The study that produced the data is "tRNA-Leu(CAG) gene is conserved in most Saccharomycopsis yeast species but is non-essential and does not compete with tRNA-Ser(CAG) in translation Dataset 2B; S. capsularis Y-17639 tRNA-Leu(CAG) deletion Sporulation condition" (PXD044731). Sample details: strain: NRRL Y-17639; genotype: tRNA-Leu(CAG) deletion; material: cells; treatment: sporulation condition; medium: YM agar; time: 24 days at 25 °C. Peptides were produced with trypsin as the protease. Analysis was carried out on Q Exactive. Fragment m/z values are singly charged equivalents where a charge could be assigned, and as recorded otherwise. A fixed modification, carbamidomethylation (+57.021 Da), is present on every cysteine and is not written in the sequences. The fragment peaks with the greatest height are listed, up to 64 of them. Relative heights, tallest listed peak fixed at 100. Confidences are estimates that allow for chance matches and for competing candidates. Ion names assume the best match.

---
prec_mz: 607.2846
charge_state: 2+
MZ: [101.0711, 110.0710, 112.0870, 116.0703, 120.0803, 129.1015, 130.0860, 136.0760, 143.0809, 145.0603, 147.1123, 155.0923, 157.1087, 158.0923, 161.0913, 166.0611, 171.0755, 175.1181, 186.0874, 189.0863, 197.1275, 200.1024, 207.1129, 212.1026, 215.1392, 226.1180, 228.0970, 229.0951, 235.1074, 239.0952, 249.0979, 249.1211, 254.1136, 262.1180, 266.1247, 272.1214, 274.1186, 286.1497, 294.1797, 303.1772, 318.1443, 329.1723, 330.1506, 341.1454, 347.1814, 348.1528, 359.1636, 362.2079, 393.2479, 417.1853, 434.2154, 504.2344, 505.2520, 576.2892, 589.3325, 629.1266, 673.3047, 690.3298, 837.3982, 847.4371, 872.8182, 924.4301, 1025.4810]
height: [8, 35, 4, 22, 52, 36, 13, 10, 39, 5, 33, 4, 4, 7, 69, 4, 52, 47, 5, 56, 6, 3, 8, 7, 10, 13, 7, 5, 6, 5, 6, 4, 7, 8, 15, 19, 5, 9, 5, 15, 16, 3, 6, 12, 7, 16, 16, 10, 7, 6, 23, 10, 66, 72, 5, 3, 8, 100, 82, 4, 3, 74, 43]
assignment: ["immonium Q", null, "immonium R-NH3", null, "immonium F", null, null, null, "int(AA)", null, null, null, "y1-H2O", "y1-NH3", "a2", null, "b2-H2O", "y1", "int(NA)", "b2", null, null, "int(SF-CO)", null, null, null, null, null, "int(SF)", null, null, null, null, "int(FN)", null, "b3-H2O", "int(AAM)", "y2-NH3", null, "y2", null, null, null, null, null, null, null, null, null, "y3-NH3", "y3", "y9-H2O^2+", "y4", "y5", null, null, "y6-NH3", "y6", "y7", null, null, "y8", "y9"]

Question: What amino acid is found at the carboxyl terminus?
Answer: Residue: arginine (R).

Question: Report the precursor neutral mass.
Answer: The neutral mass is 1212.555 Da, from (m/z − 1.00728) × 2.

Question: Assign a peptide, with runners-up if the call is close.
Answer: TSTSFNAAMQR
ID confidence: 99%